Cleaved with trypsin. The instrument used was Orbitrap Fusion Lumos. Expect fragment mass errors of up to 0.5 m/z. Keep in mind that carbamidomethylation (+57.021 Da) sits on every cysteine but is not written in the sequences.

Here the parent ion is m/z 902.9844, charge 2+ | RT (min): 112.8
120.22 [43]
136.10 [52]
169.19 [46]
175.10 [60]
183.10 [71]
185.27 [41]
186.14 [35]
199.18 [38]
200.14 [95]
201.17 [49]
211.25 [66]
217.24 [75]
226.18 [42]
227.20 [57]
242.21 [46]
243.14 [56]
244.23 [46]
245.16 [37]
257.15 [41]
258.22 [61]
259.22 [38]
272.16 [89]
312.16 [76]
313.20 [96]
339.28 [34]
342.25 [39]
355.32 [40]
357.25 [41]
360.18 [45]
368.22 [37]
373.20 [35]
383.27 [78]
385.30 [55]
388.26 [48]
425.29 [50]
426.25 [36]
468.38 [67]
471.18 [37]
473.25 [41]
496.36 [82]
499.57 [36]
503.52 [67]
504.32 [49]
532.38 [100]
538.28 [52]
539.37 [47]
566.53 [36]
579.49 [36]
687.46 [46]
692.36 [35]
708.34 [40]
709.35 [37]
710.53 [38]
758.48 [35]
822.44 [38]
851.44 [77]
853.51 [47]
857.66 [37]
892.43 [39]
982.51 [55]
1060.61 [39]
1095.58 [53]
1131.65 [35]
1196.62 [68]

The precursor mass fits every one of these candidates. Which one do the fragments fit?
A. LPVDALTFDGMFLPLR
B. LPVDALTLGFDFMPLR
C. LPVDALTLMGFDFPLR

C, which is LPVDALTLMGFDFPLR. Match counts for b and y ions: 9 for A, 9 for B and 11 for C.

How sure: 99%
Fragment matches: 120.22 is imm F | 175.10 is y1+ | 183.10 is a2+ | 211.25 is b2+ | 385.30 is y3+ | 425.29 is b4+ | 496.36 is b5+ | 532.38 is y4+ | 710.53 is b7+ | 851.44 is y7+ | 982.51 is y8+ | 1095.58 is y9+ | 1196.62 is y10+